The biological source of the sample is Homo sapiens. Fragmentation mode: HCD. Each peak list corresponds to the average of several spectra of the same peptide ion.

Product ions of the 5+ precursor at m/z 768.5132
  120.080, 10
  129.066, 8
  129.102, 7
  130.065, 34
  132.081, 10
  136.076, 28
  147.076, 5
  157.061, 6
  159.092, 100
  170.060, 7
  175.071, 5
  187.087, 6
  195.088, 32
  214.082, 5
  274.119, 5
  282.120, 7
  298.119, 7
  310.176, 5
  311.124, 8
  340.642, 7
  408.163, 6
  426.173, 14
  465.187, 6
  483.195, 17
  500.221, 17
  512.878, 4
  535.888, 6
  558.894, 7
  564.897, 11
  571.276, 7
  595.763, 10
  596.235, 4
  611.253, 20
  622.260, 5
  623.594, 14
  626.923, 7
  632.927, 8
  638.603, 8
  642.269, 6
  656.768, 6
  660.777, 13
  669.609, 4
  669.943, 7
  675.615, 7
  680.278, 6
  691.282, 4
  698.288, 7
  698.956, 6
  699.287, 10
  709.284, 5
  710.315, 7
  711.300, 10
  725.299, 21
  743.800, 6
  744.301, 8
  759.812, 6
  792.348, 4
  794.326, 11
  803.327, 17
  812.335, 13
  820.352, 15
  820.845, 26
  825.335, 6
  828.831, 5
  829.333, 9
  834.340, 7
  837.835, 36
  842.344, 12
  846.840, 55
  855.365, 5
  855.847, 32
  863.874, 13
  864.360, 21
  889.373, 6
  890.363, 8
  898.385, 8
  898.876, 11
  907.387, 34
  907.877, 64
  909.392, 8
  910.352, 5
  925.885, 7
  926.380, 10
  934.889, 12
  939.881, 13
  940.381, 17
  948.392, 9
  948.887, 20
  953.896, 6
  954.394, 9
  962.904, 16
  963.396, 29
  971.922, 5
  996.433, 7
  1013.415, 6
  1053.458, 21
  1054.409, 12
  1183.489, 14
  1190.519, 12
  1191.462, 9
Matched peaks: 311.124 = y2, 709.284 = y6, 910.352 = y9, 1054.409 = y11, 1191.462 = y12, 596.235 = y12^2+, 864.360 = y17^2+, 907.877 = y18^2+, 195.088 = b2, 282.120 = b3, 426.173 = b5, 483.195 = b6, 611.253 = b7, 698.288 = b8, 842.344 = b10, 1183.489 = b13, 660.777 = b14^2+, 725.299 = b15^2+, 512.878 = b16^3+, 812.335 = b17^2+, 855.847 = b18^2+, 948.887 = b19^2+, 632.927 = b19^3+, 675.615 = b20^3+, 408.163 = b5-H2O, 465.187 = b6-H2O, 680.278 = b8-H2O, 340.642 = b8-H2O^2+, 759.812 = b16-H2O^2+, 803.327 = b17-H2O^2+, 846.840 = b18-H2O^2+, 939.881 = b19-H2O^2+, 940.381 = b19-NH3^2+, 147.076 = SS-CO internal, 157.061 = SS-H2O internal, 175.071 = SS internal, 274.119 = SW internal, 120.080 = imm. F, 136.076 = imm. Y, 159.092 = imm. W
Assignment: HGSGSGQSSGFGHHESSSWQSSGYTQHGSGSGHSSSYE
ID confidence: very strong
Also possible: none in contention
Modified residues: none | Protein's organism: Homo sapiens | Residues the ladder does not order: H1-G2, G4-S5, S9-G10, F11-H13, S22-Q26, G28-S29, G30-G32, H33-S36, Y37-E38